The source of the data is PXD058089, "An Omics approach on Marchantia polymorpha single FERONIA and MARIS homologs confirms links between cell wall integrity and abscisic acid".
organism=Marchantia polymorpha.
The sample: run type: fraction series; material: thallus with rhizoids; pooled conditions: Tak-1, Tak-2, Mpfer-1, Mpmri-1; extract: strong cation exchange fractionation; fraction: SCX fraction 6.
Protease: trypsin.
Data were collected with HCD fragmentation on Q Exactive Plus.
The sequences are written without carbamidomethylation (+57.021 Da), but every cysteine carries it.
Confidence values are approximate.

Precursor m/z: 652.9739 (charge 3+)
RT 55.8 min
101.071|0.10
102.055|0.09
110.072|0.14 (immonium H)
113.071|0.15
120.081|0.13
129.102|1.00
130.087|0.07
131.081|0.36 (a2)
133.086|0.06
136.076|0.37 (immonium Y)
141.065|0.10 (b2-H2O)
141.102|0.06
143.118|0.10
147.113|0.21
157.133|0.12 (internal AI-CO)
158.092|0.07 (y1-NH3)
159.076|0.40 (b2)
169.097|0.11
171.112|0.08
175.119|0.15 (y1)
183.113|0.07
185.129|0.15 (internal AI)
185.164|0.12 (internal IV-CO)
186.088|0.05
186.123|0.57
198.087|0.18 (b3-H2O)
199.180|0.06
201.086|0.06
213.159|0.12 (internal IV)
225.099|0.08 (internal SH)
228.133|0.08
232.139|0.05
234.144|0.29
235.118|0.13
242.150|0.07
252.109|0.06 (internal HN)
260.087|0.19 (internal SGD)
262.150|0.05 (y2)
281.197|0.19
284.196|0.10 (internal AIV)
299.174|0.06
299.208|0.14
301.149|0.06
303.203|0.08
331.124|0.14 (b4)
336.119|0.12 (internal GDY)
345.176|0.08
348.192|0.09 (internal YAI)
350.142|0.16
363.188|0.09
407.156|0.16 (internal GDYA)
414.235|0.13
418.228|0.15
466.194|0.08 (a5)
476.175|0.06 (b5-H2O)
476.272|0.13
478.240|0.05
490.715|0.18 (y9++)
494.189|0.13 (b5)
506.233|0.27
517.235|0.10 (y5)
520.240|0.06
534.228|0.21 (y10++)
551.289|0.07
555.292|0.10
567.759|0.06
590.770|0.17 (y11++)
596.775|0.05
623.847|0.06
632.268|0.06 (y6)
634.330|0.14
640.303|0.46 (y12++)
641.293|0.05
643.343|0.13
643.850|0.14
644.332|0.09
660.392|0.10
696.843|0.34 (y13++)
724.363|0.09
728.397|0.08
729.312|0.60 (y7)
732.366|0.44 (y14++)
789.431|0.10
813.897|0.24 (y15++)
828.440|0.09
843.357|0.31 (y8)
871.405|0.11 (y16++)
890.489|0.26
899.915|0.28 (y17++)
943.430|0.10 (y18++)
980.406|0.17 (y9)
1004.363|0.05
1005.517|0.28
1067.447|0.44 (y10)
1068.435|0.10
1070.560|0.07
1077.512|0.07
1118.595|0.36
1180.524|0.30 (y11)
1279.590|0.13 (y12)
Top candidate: ASGDYAIVISHNPDN[Ammonia-loss]GTSR (prob. 70%)
Measured neutral mass: 1955.900 Da